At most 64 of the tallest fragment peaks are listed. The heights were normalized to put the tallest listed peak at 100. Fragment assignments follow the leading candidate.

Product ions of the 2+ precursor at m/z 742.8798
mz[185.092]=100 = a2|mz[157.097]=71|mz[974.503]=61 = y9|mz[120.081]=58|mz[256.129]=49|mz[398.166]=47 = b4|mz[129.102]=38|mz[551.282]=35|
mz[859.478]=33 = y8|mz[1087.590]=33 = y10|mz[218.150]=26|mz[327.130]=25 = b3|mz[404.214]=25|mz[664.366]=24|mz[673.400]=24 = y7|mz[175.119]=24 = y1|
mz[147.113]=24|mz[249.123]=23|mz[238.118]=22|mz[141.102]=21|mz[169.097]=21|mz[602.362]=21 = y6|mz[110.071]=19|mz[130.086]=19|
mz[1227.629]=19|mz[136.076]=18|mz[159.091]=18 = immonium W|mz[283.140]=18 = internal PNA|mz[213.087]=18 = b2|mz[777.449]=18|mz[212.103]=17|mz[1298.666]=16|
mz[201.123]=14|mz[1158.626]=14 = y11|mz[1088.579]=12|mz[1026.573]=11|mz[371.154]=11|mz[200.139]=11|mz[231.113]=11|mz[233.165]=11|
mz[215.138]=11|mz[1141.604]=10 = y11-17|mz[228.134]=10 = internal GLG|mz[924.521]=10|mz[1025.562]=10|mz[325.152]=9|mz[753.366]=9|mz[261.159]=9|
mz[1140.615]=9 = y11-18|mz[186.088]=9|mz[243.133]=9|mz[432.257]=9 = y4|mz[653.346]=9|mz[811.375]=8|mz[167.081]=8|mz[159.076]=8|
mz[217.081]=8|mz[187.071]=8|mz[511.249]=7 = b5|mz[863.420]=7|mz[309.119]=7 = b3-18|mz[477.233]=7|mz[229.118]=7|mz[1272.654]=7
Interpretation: DPNAIDWAGLGLSR 0.99
PTMs: none
Error: +2.1 ppm
Explained intensity: 38%
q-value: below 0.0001
Source protein: Uncharacterized protein (PANT1444_LOCUS481, A0A7S0H8E7)
Residues: 45-58
Order taken from the database: D1-P2, G9-L10, G11-S13
Probable second peptide in the scan: SPASDTFIIFGEAK (2+), giving 147.113 y1; 218.150 y2; 256.129 b3; 404.214 y4; 551.282 y5; 664.366 y6; 777.449 y7; 924.521 y8; 1025.562 y9; 1227.629 y11; 1298.666 y12

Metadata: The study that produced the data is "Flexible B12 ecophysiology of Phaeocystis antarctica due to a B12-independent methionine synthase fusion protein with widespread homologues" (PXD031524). Taxonomy: Phaeocystis antarctica. The digest was prepared with trypsin. The data come from Q Exactive.